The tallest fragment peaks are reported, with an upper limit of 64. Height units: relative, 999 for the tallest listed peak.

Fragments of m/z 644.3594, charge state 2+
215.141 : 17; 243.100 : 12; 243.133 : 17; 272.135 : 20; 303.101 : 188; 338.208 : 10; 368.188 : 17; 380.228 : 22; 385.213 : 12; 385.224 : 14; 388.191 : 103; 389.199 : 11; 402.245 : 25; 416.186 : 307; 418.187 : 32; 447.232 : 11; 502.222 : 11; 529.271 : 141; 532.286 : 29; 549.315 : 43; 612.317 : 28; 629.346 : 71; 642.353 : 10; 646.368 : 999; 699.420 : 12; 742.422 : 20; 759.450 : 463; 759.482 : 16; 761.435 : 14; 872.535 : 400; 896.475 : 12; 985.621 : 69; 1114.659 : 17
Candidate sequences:
1) (ac)-MEILLPFLNR | high, 99%
Theoretical neutral mass: 1286.7057 Da
Matched intensity: 94%
Bond coverage: 7 of 9
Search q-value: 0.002
Peak labels: 215.141 = EI-28 internal, 243.133 = EI internal, 272.135 = y2-17, 303.101 = b2, 380.228 = y6(2+), 385.224 = y3-17, 388.191 = a3, 402.245 = y3, 416.186 = b3, 529.271 = b4, 532.286 = y4-17, 549.315 = y4, 629.346 = y5-17, 642.353 = b5, 646.368 = y5, 742.422 = y6-17, 759.450 = y6, 872.535 = y7, 985.621 = y8, 1114.659 = y9

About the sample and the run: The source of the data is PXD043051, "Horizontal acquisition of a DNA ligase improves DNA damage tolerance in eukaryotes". The sample under study is from Adineta vaga. Experimental condition: material: whole animal soluble protein extract. Digestion: trypsin. Note that the instrument was timsTOF Pro.